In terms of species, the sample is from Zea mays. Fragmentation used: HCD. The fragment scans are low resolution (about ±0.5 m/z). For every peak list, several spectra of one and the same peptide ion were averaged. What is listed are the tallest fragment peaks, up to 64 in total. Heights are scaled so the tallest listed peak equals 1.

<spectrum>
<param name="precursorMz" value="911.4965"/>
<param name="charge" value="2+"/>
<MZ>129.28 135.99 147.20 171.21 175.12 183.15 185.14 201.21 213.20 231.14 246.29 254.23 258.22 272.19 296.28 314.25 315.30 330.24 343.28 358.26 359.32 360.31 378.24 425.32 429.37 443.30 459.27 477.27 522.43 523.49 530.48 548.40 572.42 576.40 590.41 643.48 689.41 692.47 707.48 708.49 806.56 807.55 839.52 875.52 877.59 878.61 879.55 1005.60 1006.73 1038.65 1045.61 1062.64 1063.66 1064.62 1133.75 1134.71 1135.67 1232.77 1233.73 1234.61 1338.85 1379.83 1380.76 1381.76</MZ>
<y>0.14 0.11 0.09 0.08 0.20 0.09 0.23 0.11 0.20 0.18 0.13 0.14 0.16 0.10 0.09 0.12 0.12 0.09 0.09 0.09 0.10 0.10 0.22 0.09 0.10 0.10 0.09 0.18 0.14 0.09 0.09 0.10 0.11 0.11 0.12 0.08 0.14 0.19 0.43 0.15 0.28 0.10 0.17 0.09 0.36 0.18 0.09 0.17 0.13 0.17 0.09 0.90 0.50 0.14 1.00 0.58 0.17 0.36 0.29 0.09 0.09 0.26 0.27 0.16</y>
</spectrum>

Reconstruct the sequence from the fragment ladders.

For precursor m/z 911.4965 and charge 2+: neutral mass 1820.978 Da.

Here is the y series, read from the C-terminus and starting from water plus a proton (19.018):
y1 175.12: +156.10 = R
y2 246.29: +71.17 = A
y3 359.32: +113.03 = L/I
y4 522.43: +163.11 = Y
y6 707.48: +185.05 = a gap (could be A + N, or G + K/Q, in either order)
y7 806.56: +99.08 = V
y8 877.59: +71.03 = A
y9 1005.60: +128.01 = K/Q
y10 1062.64: +57.04 = G
y11 1133.75: +71.11 = A
y12 1232.77: +99.02 = V
y13 1379.83: +147.06 = F
End of the y ladder to MH+: 442.16 = an unread stretch

b ions, from the N-terminus, starting at a proton (1.007):
b2 213.20: +212.19 = a gap (could be D + P, or L/I + V, in either order)
b3 314.25: +101.05 = T
b4 443.30: +129.05 = E
b5 590.41: +147.11 = F

Partial sequence: <gap 212.19>TEFVAG(K/Q)AV<gap 185.05>YLAR. Mass does not tell L from I, so L stands for either.

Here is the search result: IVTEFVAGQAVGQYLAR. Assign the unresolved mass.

212.19 Da is IV, whose residues add up to 212.152.
185.05 Da is GQ, whose residues add up to 185.080.
Peptide mass: 1820.978 Da (calculated).

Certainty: near certain, 99%
Fragment ions:
175.12  y1
246.29  y2
359.32  y3
522.43  y4
707.48  y6
806.56  y7
877.59  y8
1005.60  y9
1062.64  y10
1133.75  y11
1232.77  y12
1379.83  y13
213.20  b2
314.25  b3
443.30  b4
590.41  b5
1045.61  y10-NH3
296.28  b3-H2O
425.32  b4-H2O
572.42  b5-H2O
689.41  b6 or y6-H2O
708.49  y6 isotope
807.55  y7 isotope
878.61  y8 isotope
1006.73  y9 isotope
1063.66  y10 isotope
1134.71  y11 isotope
1233.73  y12 isotope
1380.76  y13 isotope